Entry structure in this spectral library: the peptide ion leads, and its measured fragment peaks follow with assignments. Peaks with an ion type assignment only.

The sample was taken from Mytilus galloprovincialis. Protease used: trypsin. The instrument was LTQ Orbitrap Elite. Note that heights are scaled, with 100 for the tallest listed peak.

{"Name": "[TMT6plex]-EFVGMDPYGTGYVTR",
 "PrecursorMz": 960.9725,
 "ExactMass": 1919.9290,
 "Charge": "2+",
 "mz_values": [1415.658, 1316.596, 1013.505, 908.438, 793.408, 753.387, 662.371, 639.279, 605.349, 577.354, 506.281, 478.288, 359.213, 331.219, 276.167, 259.141, 230.170, 175.119, 136.076],
 "intensity_values": [7, 9, 100, 35, 4, 4, 5, 3, 3, 5, 15, 4, 16, 5, 2, 2, 14, 5, 7],
 "ion": ["y13", "y12", "y9", "b6", "b5", "y7", "b4", "internal PYGTGY", "b3", "a3", "b2", "a2", "b1", "a1", "y2", "y2-NH3", "intact tag", "y1", "imm Y"]}
Est. probability: 99%

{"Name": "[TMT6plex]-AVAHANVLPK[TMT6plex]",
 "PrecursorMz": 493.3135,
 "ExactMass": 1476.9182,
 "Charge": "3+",
 "mz_values": [892.521, 870.560, 799.522, 793.451, 765.453, 685.481, 679.408, 608.371, 586.412, 580.378, 473.328, 471.313, 443.318, 400.276, 376.276, 372.281, 323.146, 301.207, 285.156, 230.170, 214.118, 209.104, 186.124, 186.087, 181.108, 110.071],
 "intensity_values": [1, 2, 2, 12, 1, 3, 9, 18, 13, 6, 100, 95, 6, 18, 24, 3, 1, 7, 1, 22, 3, 2, 4, 8, 1, 63],
 "ion": ["b7", "y6", "y5", "b6", "a6", "y4", "b5", "b4", "y3", "a4", "y2", "b3", "a3", "b2", "y1", "a2", "internal HAN", "b1", "internal ANV", "intact tag", "internal NV", "internal AH", "internal NV-CO", "internal AN", "internal AH-CO", "imm H"]}
Est. probability: 99%